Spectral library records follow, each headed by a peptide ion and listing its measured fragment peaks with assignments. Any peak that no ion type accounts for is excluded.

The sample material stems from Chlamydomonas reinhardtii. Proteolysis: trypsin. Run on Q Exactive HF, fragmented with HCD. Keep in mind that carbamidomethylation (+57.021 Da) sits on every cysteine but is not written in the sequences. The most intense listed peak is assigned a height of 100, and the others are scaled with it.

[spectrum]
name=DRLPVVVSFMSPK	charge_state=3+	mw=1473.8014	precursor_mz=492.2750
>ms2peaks
104.053 | 7 (immonium M);
120.081 | 65 (immonium F);
129.102 | 35 (y1-H2O);
130.086 | 13 (y1-NH3);
147.113 | 40 (y1);
171.149 | 10 (int. VV-CO);
183.150 | 14 (int. LP-CO);
199.144 | 7 (int. VV);
207.112 | 18 (int. SF-CO);
211.142 | 8 (int. LP);
226.155 | 16 (y2-H2O);
235.107 | 13 (int. SF);
241.640 | 14 (b4(2+));
244.166 | 85 (y2);
255.106 | 6 (b2-NH3);
272.133 | 9 (b2);
331.196 | 31 (y3);
385.220 | 42 (b3);
462.238 | 18 (y4);
553.348 | 44 (a5);
581.341 | 100 (b5);
609.303 | 25 (y5);
652.412 | 41 (a6);
680.408 | 78 (b6);
696.339 | 52 (y6);
795.412 | 28 (y7);
894.469 | 8 (y8)
Match confidence: 99%

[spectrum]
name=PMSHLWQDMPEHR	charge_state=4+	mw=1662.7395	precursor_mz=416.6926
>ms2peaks
101.072 | 15 (immonium Q);
102.056 | 8 (immonium E);
104.053 | 67 (immonium M);
110.072 | 57 (immonium H);
156.592 | 7 (y2(2+));
158.092 | 26 (y1-NH3);
159.092 | 49 (immonium W);
175.119 | 83 (y1);
201.106 | 19 (a2);
225.099 | 9 (int. SH);
229.100 | 7 (b2);
244.093 | 12 (int. QD);
251.151 | 13 (int. HL);
269.640 | 29 (y4(2+));
295.152 | 7 (y2-NH3);
298.118 | 7 (b3-H2O);
312.178 | 66 (y2);
316.134 | 7 (b3);
338.181 | 10 (int. SHL);
356.139 | 10 (int. MSH);
376.682 | 8 (b6(2+));
423.209 | 7 (y3-H2O);
430.172 | 7 (int. WQD);
440.710 | 15 (b7(2+));
441.220 | 26 (y3);
453.189 | 19 (b4);
498.223 | 26 (b8(2+));
538.274 | 100 (y4);
566.273 | 21 (b5);
669.318 | 7 (y5);
752.358 | 7 (b6);
784.339 | 7 (y6)
Match confidence: 99%